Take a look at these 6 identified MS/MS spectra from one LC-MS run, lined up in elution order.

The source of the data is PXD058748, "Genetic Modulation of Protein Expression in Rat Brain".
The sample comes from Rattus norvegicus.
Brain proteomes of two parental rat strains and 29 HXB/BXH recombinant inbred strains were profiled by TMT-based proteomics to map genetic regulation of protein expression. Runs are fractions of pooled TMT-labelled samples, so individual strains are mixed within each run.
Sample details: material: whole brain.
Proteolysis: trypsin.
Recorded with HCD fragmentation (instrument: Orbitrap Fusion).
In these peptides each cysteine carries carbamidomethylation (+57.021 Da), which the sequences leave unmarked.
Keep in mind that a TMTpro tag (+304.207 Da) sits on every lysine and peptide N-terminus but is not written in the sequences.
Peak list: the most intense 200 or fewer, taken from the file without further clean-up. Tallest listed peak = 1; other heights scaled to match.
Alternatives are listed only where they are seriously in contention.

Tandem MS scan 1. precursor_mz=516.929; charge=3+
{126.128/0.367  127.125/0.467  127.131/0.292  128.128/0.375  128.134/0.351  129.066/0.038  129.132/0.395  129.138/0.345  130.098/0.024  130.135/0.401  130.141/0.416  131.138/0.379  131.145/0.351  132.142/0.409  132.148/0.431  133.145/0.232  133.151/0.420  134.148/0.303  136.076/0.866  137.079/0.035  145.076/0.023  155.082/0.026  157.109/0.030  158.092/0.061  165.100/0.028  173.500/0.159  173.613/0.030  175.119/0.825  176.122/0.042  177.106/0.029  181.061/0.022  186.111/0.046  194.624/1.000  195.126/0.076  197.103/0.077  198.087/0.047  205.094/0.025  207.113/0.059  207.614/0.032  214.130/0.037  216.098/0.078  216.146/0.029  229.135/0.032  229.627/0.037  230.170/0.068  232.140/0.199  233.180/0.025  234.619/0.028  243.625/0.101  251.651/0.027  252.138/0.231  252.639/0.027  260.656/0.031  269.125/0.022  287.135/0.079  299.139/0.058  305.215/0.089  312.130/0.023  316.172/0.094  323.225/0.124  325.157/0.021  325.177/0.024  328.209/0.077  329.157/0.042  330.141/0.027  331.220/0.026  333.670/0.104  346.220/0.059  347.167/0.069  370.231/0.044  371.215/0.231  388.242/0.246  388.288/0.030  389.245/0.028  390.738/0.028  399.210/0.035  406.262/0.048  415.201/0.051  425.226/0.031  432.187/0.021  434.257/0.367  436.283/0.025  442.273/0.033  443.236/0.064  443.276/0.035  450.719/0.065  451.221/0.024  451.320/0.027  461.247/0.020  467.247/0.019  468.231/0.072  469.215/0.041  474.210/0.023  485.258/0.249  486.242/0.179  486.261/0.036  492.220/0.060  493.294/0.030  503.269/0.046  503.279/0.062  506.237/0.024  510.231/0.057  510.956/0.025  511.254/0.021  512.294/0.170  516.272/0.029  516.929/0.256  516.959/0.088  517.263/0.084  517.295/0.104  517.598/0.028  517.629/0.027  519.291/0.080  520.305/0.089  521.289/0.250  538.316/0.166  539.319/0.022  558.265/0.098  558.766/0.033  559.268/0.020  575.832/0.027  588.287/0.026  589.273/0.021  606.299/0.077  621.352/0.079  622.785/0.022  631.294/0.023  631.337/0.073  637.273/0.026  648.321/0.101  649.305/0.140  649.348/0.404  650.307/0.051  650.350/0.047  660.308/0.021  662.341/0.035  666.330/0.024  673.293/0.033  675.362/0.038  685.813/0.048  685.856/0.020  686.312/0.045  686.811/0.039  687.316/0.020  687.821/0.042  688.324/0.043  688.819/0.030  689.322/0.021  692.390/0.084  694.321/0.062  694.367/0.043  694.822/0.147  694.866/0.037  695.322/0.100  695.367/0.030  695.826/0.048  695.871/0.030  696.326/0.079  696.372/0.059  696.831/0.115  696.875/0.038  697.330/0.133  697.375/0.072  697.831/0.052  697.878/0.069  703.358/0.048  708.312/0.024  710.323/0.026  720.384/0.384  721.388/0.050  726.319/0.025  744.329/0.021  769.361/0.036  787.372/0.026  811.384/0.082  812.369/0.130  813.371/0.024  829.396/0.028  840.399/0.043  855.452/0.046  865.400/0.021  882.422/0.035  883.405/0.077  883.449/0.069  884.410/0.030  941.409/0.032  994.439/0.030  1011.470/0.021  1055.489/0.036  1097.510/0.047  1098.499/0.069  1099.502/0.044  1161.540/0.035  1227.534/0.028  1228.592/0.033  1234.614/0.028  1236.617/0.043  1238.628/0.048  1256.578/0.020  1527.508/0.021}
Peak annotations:
y1 +R: 175.119
y2 +R: 331.220
y3 +G: 388.242
y3²⁺: 194.624
y4 +D: 503.269
y4²⁺: 252.138
y5 +Y: 666.330
y5²⁺: 333.670
y6 +Y: 829.396
y6²⁺: 415.201
y7²⁺ +A: 450.719
y9²⁺ +SQ: 558.265
b1 +E: 434.257
b2 +S: 521.289
b3 +Q: 649.348
b4 +A: 720.384
b5 +Y: 883.449
b7 +YD: 1161.540
y1-H2O: 157.109
y1-NH3: 158.092
y3-H2O: 370.231
y3-NH3: 371.215
y3-NH3²⁺: 186.111
y4-H2O: 485.258
y4-NH3: 486.242
y4-NH3²⁺: 243.625
y5-H2O: 648.321
y5-NH3: 649.305
y5-NH3²⁺: 325.157
y6-H2O: 811.384
y6-NH3: 812.369
y7-H2O: 882.422
y7-NH3: 883.405
y8-NH3: 1011.470
y8-NH3²⁺: 506.237
y9-H2O: 1097.510
y9-NH3: 1098.499
b2-H2O: 503.279
b3-H2O: 631.337
b4-NH3: 703.358
a1: 406.262
a2: 493.294
a3: 621.352
a4: 692.390
a5: 855.452
p-NH3³⁺: 511.254
p³⁺: 516.929
internal SQ-H2O: 198.087
internal GR: 214.130
internal SQ: 216.098
internal SQA-H2O: 269.125
internal SQA: 287.135
internal DGR: 329.157
internal YDGR: 492.220
imm Y: 136.076
whole tag: 305.215
reporter: 126.128
reporter: 127.125
reporter: 127.131
reporter: 128.128
reporter: 128.134
reporter: 129.132
reporter: 129.138
reporter: 130.135
reporter: 130.141
reporter: 131.138
reporter: 131.145
reporter: 132.142
reporter: 132.148
reporter: 133.145
reporter: 133.151
reporter: 134.148
imm Y+i: 137.079
y1+i: 176.122
y3²⁺+i: 195.126
y4²⁺+i: 252.639
y3+i: 389.245
y7²⁺+i: 451.221
y4-H2O+i: 486.261
p³⁺+i: 517.263
p³⁺+2i: 517.598
y9²⁺+i: 558.766
y9²⁺+2i: 559.268
y5-NH3+i: 650.307
b3+i: 650.350
b4+i: 721.388
y6-NH3+i: 813.371
y7-NH3+i: 884.410
y9-NH3+i: 1099.502
Ranking:
1. ESQAYYDGRR, probability 99%
Source protein: Major prion protein (Prnp, P13852)
Location: 221-230
Taxon: Rattus norvegicus
Observed mass: 1547.765 Da
Residues whose order the peaks leave open: none

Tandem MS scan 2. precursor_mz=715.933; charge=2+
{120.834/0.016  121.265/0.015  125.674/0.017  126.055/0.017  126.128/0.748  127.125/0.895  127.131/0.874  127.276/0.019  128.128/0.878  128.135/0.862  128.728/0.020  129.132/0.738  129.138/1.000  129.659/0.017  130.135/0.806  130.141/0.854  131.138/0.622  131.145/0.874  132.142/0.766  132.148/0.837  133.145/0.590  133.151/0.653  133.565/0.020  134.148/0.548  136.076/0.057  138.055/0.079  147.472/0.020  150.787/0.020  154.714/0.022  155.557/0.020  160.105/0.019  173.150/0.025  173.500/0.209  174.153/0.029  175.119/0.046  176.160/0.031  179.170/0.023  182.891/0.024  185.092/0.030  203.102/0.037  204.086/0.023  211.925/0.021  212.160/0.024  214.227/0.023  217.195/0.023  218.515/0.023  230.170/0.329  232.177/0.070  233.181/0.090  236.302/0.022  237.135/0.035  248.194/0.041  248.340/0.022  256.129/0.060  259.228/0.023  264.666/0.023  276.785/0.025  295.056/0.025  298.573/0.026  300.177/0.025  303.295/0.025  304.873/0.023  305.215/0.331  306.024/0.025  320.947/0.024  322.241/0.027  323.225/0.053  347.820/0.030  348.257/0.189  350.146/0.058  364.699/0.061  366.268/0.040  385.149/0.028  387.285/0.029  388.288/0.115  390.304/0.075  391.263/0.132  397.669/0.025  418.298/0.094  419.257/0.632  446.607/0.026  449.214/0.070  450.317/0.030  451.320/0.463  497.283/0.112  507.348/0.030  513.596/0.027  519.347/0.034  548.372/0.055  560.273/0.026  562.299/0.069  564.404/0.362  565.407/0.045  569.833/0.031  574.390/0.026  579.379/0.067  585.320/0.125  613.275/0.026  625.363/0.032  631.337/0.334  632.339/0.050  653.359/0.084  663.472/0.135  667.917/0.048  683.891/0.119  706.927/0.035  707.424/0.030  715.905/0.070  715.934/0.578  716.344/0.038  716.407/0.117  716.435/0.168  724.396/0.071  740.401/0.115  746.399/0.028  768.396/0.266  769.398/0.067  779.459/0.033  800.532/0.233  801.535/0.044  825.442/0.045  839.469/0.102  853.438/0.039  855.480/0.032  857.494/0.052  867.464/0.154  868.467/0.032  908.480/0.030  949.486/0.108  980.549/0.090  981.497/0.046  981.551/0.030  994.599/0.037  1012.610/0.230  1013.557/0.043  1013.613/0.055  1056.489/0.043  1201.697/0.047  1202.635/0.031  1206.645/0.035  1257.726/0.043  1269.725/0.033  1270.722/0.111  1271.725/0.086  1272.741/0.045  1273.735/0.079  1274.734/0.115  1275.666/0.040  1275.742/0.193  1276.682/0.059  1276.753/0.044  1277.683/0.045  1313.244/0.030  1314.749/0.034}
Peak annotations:
y1 +K: 451.320
y2 +L: 564.404
y3 +V: 663.472
y4 +H: 800.532
y6 +PD: 1012.610
b1 +N: 419.257
b3 +PD: 631.337
b4 +H: 768.396
b5 +V: 867.464
b6 +L: 980.549
y6-H2O: 994.599
a1: 391.263
a4: 740.401
a5: 839.469
p-H2O²⁺: 706.927
p²⁺: 715.934
internal PDH: 350.146
internal PDHV: 449.214
internal PDHVL: 562.299
whole tag: 305.215
reporter: 126.128
reporter: 127.125
reporter: 127.131
reporter: 128.128
reporter: 128.135
reporter: 129.132
reporter: 129.138
reporter: 130.135
reporter: 130.141
reporter: 131.138
reporter: 131.145
reporter: 132.142
reporter: 132.148
reporter: 133.145
reporter: 133.151
reporter: 134.148
y2+i: 565.407
b3+i: 632.339
p-H2O²⁺+i: 707.424
p²⁺+i: 716.435
b4+i: 769.398
y4+i: 801.535
b5+i: 868.467
b6+i: 981.551
y6+i: 1013.613
Ranking:
1. NPDHVLK, probability 90%
Source protein: Microtubule-actin cross-linking factor 1 (Macf1, D3ZHV2)
Location: 862-868
Taxon: Rattus norvegicus
Observed mass: 1429.851 Da
Residues whose order the peaks leave open: P2-D3
Likely interfering peptide: NSFAEQK/2 at m/z 716.41, with y2 579.379, b3 653.359, b4 724.396, y4 779.459, b5 853.438, b6 981.497, y6 1013.557

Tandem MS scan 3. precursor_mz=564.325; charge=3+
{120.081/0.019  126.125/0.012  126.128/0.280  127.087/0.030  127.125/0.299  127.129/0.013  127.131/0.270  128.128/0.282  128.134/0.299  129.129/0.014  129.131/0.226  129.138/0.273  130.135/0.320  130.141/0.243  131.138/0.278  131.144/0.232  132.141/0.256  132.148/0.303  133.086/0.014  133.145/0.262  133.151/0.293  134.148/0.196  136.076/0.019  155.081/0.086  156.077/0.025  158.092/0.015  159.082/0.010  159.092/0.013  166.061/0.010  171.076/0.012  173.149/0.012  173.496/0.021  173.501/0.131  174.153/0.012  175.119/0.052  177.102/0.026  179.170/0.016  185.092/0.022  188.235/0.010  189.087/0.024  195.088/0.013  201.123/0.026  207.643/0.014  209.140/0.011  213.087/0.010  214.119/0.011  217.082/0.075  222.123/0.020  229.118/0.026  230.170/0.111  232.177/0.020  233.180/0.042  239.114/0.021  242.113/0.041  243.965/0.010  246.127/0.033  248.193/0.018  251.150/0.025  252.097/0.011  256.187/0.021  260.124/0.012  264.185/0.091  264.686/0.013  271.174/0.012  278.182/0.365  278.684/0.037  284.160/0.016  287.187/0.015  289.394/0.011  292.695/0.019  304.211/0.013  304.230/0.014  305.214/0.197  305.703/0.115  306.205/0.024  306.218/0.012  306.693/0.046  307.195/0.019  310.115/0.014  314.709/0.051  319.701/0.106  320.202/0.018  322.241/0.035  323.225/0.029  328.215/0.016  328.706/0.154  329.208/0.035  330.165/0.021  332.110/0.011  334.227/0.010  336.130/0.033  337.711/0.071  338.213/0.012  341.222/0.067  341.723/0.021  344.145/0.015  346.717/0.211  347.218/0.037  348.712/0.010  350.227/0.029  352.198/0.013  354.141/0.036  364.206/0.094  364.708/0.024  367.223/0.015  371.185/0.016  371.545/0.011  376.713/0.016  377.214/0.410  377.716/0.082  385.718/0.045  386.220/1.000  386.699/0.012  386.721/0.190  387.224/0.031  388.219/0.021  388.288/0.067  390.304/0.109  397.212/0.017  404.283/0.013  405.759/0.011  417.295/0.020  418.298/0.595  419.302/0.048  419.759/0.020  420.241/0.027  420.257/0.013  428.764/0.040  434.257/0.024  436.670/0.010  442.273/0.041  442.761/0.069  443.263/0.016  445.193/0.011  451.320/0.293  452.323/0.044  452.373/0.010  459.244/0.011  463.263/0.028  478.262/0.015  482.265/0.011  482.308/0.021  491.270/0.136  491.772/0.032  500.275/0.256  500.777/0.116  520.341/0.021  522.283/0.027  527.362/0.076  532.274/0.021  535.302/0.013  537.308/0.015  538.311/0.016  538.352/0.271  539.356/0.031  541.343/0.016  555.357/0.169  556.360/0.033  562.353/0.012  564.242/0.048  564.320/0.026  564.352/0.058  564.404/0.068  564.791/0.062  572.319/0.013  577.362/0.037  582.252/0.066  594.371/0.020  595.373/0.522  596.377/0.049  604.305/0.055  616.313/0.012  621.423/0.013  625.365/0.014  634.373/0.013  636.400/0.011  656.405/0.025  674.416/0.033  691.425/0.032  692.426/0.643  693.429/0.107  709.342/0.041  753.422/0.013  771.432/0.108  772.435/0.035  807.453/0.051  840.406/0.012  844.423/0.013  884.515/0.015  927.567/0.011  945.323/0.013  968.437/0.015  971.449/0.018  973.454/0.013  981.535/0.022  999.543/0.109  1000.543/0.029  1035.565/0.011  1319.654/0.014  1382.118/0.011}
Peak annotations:
y1 +K: 451.320
y2 +S: 538.352
y3 +G: 595.373
y4 +P: 692.426
y4²⁺: 346.717
y5 +D: 807.453
y7 +DL: 1035.565
b1 +L: 418.298
b2 +H: 555.357
b2²⁺: 278.182
b3 +T: 656.405
b3²⁺: 328.706
b4 +D: 771.432
b4²⁺: 386.220
b5 +L: 884.515
b5²⁺: 442.761
b6 +D: 999.543
b6²⁺: 500.275
y2-H2O: 520.341
y3-H2O: 577.362
y4-H2O: 674.416
y4-H2O²⁺: 337.711
b3-H2O²⁺: 319.701
b4-H2O: 753.422
b4-H2O²⁺: 377.214
b6-H2O: 981.535
b6-H2O²⁺: 491.270
a1: 390.304
a2: 527.362
internal PG-CO: 127.087
internal PG: 155.081
internal DP-CO: 185.092
internal TD-CO: 189.087
internal DL-CO: 201.123
internal DP: 213.087
internal TD: 217.082
internal DL: 229.118
internal HT: 239.114
internal PGS: 242.113
internal TDL: 330.165
internal HTD-H2O: 336.130
internal DLD: 344.145
internal HTD: 354.141
internal TDLD: 445.193
whole tag: 305.214
reporter: 126.125
reporter: 126.128
reporter: 127.125
reporter: 127.129
reporter: 127.131
reporter: 128.128
reporter: 128.134
reporter: 129.129
reporter: 129.131
reporter: 129.138
reporter: 130.135
reporter: 130.141
reporter: 131.138
reporter: 131.144
reporter: 132.141
reporter: 132.148
reporter: 133.145
reporter: 133.151
reporter: 134.148
b2²⁺+i: 278.684
whole tag+i: 306.218
b3-H2O²⁺+i: 320.202
b3²⁺+i: 329.208
y4-H2O²⁺+i: 338.213
y4²⁺+i: 347.218
b4-H2O²⁺+i: 377.716
b4²⁺+i: 386.721
b4²⁺+2i: 387.224
b1+i: 419.302
b5²⁺+i: 443.263
y1+i: 452.323
b6-H2O²⁺+i: 491.772
b6²⁺+i: 500.777
y2+i: 539.356
b2+i: 556.360
y3+i: 596.377
y4+i: 693.429
b4+i: 772.435
b6+i: 1000.543
Ranking:
1. LHTDLDPGSK, probability 99%
Source protein: Cadherin-8 (Cdh8, O54800)
Location: 85-94
Taxon: Rattus norvegicus
Observed mass: 1689.953 Da
Residues whose order the peaks leave open: none

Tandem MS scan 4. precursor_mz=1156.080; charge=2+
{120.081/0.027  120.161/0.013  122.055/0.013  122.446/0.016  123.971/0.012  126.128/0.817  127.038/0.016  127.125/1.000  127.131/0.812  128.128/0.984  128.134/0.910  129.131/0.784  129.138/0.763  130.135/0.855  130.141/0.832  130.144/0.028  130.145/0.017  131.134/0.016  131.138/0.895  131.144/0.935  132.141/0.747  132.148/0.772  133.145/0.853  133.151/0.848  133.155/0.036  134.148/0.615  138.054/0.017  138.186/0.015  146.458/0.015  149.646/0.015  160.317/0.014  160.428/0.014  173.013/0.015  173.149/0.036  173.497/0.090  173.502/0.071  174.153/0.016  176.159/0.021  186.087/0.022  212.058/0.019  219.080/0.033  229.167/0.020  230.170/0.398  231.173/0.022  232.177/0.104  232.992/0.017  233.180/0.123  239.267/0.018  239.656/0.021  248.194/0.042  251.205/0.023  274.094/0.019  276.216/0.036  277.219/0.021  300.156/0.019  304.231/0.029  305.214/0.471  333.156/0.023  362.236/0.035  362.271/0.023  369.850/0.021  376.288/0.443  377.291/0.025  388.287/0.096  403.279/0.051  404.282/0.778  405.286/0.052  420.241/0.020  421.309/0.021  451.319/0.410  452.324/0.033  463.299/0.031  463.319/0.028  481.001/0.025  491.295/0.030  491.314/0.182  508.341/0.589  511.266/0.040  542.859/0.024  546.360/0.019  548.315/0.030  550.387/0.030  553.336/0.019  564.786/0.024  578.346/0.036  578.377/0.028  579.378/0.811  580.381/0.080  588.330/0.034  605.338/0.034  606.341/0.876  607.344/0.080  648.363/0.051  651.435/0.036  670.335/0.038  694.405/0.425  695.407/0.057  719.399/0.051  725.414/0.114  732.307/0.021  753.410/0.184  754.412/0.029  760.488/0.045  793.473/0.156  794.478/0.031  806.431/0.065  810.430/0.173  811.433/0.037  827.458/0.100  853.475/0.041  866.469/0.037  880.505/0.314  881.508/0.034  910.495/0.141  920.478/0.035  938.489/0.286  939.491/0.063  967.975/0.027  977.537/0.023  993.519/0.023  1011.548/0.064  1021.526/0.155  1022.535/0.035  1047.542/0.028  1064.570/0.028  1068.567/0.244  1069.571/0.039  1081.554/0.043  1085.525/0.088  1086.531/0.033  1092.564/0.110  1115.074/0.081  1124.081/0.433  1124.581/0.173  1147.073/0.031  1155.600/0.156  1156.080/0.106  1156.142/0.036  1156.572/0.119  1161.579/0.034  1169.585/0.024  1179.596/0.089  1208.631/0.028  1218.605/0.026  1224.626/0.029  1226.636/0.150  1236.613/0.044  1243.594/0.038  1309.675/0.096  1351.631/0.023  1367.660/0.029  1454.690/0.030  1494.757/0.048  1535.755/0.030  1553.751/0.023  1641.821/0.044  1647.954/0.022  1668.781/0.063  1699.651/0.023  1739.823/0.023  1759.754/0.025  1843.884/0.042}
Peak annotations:
y1 +K: 451.319
y2 +G: 508.341
y3 +A: 579.378
y4 +D: 694.405
y5 +V: 793.473
y6 +S: 880.505
y7 +M: 1011.548
y8 +G: 1068.567
y10 +AS: 1226.636
b1 +V: 404.282
b2 +S: 491.314
b3 +D: 606.341
b4 +F: 753.410
b5 +G: 810.430
b6 +Q: 938.489
b7 +M[Oxidation]: 1085.525
b9 +AS: 1243.594
y10-H2O: 1208.631
y11-CH4SO: 1309.675
y13-CH4SO: 1494.757
y14-CH4SO: 1641.821
y16-CH4SO: 1843.884
b3-H2O: 588.330
b6-H2O: 920.478
b7-CH4SO: 1021.526
b8-CH4SO: 1092.564
b9-CH4SO: 1179.596
b10-CH4SO: 1236.613
b11-CH4SO: 1367.660
b12-CH4SO: 1454.690
b13-CH4SO: 1553.751
b14-CH4SO: 1668.781
b15-CH4SO: 1739.823
a1: 376.288
a2: 463.319
a3: 578.346
a4: 725.414
a6: 910.495
p-CH4SO²⁺: 1124.081
p-H2O²⁺: 1147.073
p²⁺: 1156.080
internal GQ: 186.087
internal M[Oxidation]A: 219.080
internal FGQ: 333.156
imm F: 120.081
whole tag: 305.214
reporter: 126.128
reporter: 127.125
reporter: 127.131
reporter: 128.128
reporter: 128.134
reporter: 129.131
reporter: 129.138
reporter: 130.135
reporter: 130.141
reporter: 130.144
reporter: 130.145
reporter: 131.134
reporter: 131.138
reporter: 131.144
reporter: 132.141
reporter: 132.148
reporter: 133.145
reporter: 133.151
reporter: 133.155
reporter: 134.148
a1+i: 377.291
b1+i: 405.286
y1+i: 452.324
y3+i: 580.381
b3+i: 607.344
y4+i: 695.407
b4+i: 754.412
y5+i: 794.478
b5+i: 811.433
y6+i: 881.508
b6+i: 939.491
b7-CH4SO+i: 1022.535
y8+i: 1069.571
b7+i: 1086.531
p-CH4SO²⁺+i: 1124.581
p²⁺+i: 1156.572
Ranking:
1. VSDFGQM[Oxidation]ASGMSVDAGK, probability 99%
Source protein: Microtubule-associated protein 2 (Map2, P15146)
Location: 1057-1073
Taxon: Rattus norvegicus
Observed mass: 2310.145 Da
Residues whose order the peaks leave open: A8-S9

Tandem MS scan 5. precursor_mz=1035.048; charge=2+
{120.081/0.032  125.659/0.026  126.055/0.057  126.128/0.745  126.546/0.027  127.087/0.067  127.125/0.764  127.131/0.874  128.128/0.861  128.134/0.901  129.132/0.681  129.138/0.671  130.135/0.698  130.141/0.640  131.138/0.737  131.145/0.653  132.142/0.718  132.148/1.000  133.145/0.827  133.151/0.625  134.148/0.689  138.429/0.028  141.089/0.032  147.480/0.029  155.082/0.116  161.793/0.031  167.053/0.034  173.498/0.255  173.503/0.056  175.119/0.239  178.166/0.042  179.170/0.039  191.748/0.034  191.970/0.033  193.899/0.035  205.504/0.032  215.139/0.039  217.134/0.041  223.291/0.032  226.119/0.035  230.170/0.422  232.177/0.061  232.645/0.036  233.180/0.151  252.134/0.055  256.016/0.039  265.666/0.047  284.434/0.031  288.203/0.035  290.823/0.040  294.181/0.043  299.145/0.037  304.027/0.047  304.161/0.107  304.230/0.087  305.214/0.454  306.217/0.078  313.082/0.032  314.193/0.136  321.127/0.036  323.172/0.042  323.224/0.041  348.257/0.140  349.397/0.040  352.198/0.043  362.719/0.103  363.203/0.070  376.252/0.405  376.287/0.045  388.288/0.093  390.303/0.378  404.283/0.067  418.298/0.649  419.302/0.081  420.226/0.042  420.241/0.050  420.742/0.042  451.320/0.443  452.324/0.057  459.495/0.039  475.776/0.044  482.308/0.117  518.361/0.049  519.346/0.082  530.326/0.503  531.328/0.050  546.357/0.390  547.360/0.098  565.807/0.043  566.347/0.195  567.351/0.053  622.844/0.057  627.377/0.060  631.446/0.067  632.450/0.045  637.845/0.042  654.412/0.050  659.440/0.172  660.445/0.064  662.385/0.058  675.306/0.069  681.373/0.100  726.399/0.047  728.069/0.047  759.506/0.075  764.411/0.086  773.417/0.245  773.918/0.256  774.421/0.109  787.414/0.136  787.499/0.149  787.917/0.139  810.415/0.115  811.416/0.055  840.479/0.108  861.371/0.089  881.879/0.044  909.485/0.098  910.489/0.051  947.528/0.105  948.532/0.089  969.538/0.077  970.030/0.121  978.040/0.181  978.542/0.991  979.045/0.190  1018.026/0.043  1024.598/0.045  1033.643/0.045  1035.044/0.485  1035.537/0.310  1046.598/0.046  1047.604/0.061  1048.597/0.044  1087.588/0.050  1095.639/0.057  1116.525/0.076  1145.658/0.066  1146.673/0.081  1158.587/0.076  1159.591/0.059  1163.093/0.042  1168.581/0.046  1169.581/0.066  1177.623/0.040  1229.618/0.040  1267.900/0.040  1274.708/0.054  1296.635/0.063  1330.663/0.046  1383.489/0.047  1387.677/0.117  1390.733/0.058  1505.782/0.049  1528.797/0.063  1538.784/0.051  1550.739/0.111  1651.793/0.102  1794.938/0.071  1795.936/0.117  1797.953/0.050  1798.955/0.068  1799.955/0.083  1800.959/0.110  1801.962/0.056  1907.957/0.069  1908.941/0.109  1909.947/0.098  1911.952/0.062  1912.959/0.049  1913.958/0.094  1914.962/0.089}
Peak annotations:
y1 +R: 175.119
y2 +E: 304.161
y5 +QNE: 675.306
y7 +GE: 861.371
y10 +AAI: 1116.525
y11 +I: 1229.618
y12 +T: 1330.663
y13 +G: 1387.677
y14 +Y: 1550.739
y15 +T: 1651.793
b1 +L: 418.298
b2 +T: 519.346
b5 +YGT: 840.479
b7 +IA: 1024.598
b8 +A: 1095.639
a1: 390.303
a3: 654.412
p²⁺: 1035.044
whole tag: 305.214
reporter: 126.128
reporter: 127.125
reporter: 127.131
reporter: 128.128
reporter: 128.134
reporter: 129.132
reporter: 129.138
reporter: 130.135
reporter: 130.141
reporter: 131.138
reporter: 131.145
reporter: 132.142
reporter: 132.148
reporter: 133.145
reporter: 133.151
reporter: 134.148
whole tag+i: 306.217
b1+i: 419.302
p²⁺+i: 1035.537
Ranking:
1. LTYGTIAAIGEQNEER, probability 99%
Source protein: Endothelin-converting enzyme-like 1 (Ecel1, Q9JHL3)
Location: 146-161
Taxon: Rattus norvegicus
Observed mass: 2068.081 Da
Residues whose order the peaks leave open: G10-E11, Q12-E14

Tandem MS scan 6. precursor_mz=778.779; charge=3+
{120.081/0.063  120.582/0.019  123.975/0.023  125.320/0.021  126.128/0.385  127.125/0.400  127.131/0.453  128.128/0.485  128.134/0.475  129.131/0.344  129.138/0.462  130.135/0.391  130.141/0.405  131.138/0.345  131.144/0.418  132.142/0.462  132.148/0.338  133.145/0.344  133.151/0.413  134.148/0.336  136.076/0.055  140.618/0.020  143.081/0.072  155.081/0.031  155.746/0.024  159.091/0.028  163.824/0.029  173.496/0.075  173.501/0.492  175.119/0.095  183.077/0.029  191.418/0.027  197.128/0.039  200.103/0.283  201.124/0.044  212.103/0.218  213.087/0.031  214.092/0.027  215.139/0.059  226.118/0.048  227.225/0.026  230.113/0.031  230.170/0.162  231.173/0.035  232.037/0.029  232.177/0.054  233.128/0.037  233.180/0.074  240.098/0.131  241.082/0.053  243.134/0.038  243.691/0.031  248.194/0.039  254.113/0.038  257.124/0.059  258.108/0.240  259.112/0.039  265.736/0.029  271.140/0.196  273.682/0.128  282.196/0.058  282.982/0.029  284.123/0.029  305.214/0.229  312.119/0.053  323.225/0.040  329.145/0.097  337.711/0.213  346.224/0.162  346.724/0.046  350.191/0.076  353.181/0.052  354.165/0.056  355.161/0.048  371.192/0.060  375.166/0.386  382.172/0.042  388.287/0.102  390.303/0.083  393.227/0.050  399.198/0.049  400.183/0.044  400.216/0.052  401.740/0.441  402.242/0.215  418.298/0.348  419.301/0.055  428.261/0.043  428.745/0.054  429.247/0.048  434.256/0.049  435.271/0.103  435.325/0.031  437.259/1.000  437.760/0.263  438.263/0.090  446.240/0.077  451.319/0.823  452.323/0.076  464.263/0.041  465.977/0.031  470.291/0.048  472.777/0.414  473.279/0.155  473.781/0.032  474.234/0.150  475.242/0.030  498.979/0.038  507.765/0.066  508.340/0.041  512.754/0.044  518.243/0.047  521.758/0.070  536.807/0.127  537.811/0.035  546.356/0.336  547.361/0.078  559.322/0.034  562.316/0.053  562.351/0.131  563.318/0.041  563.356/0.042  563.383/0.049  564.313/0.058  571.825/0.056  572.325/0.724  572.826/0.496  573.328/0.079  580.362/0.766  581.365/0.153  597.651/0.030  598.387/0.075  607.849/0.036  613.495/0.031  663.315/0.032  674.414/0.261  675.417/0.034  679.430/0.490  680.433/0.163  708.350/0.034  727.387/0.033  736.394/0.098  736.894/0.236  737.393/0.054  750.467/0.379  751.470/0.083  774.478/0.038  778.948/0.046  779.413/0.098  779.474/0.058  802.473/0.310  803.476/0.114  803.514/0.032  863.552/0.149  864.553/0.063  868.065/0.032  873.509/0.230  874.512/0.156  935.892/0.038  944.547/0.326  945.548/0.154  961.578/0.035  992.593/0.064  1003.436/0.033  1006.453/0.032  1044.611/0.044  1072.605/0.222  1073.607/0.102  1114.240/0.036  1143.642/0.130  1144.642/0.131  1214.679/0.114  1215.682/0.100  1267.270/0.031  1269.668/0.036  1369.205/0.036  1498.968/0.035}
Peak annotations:
y1 +K: 451.319
y2 +E: 580.362
y3 +V: 679.430
y4 +A: 750.467
y5 +L: 863.552
y6 +E: 992.593
b1 +L: 418.298
b2 +Q: 546.356
b3 +Q: 674.414
b4 +Q: 802.473
b5 +A: 873.509
b6 +A: 944.547
b7 +Q: 1072.605
b8 +A: 1143.642
b9 +A: 1214.679
y2-H2O: 562.351
a1: 390.303
a4: 774.478
a7: 1044.611
internal QAA: 271.140
internal AQE: 329.145
internal QEL-H2O: 353.181
internal QEL: 371.192
internal QQAA: 399.198
internal AAQE: 400.183
whole tag: 305.214
reporter: 126.128
reporter: 127.125
reporter: 127.131
reporter: 128.128
reporter: 128.134
reporter: 129.131
reporter: 129.138
reporter: 130.135
reporter: 130.141
reporter: 131.138
reporter: 131.144
reporter: 132.142
reporter: 132.148
reporter: 133.145
reporter: 133.151
reporter: 134.148
b1+i: 419.301
y1+i: 452.323
b2+i: 547.361
y2-H2O+i: 563.356
y2+i: 581.365
b3+i: 675.417
y3+i: 680.433
y4+i: 751.470
b4+i: 803.476
y5+i: 864.553
b5+i: 874.512
b6+i: 945.548
b7+i: 1073.607
b8+i: 1144.642
b9+i: 1215.682
Ranking:
1. LQQQAAQAAQELAVEK, probability 99%
Source protein: Early endosome antigen 1 (Eea1, A0A8I6AIN6)
Location: 1143-1158
Taxon: Rattus norvegicus
Observed mass: 2333.315 Da
Residues whose order the peaks leave open: none